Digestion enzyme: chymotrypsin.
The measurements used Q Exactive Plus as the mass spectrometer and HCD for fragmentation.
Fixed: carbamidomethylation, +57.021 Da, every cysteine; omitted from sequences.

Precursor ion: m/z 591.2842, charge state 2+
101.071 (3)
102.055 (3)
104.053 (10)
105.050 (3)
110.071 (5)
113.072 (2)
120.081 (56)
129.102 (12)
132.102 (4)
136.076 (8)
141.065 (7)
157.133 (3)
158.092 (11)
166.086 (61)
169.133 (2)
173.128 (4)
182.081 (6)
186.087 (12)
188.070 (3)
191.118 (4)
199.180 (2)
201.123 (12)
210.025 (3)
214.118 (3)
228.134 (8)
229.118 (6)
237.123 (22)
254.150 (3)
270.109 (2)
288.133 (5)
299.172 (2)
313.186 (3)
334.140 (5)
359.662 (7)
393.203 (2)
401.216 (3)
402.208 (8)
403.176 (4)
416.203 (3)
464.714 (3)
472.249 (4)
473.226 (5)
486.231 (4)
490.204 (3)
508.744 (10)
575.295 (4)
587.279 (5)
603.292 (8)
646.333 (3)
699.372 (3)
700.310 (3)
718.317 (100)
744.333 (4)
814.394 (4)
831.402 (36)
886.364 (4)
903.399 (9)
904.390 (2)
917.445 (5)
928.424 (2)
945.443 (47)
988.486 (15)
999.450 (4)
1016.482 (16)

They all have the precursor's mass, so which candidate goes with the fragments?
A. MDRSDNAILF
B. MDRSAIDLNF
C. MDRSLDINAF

Answer: C
Match counts for b and y ions: 6 for A, 5 for B and 13 for C.

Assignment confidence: 99%
Matched peaks: [(718.317, "b6"), (166.086, "y1"), (120.081, "imm(F)"), (945.443, "b8"), (831.402, "b7"), (237.123, "y2"), (1016.482, "b9"), (988.486, "a9"), (201.123, "SL internal"), (186.087, "NA internal"), (158.092, "NA-CO internal"), (104.053, "imm(M)"), (508.744, "b9^2"), (228.134, "IN internal"), (603.292, "b5"), (359.662, "b6^2"), (229.118, "LD internal"), (917.445, "a8"), (473.226, "b8^2"), (334.140, "y3-NH3"), (575.295, "a5"), (403.176, "b3"), (472.249, "DRSL internal"), (173.128, "SL-CO internal"), (999.450, "b9-NH3"), (700.310, "b6-H2O"), (464.714, "b8-NH3^2"), (416.203, "b7^2"), (490.204, "b4"), (928.424, "b8-NH3"), (299.172, "INA internal")]